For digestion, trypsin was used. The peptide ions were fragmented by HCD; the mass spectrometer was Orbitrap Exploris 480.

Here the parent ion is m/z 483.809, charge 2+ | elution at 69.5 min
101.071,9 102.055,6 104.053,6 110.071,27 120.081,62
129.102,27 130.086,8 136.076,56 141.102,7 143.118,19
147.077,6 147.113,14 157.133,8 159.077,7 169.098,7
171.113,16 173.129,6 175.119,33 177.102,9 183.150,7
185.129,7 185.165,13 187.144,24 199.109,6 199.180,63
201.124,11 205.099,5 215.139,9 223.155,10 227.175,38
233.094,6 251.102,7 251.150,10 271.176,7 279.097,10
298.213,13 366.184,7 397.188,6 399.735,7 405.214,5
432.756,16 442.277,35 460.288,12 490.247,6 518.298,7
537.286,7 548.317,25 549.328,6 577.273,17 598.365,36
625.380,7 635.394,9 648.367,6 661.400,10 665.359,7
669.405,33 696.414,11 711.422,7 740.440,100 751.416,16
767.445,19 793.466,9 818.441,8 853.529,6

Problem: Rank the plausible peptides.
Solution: LLAAGVPVAR, probability 99%

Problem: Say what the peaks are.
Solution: 740.440 (y8), 199.180 (a2), 227.175 (b2), 598.365 (y6), 442.277 (y4), 175.119 (y1), 669.405 (y7), 298.213 (b3), 271.176 (y5(2+)), 853.529 (y9)

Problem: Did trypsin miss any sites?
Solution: Count: 0.

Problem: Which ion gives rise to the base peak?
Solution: At m/z 740.440: y8, corresponding to the last 8 residues (AAGVPVAR), charge 1+.

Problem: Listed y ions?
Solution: y1, y4, y5, y6, y7, y8 and y9.

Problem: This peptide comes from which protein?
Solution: Adenylate/guanylate cyclase (cyaA11, Q1MBD7, Rhizobium johnstonii), residues 49 to 58 (shared; other genes: 7).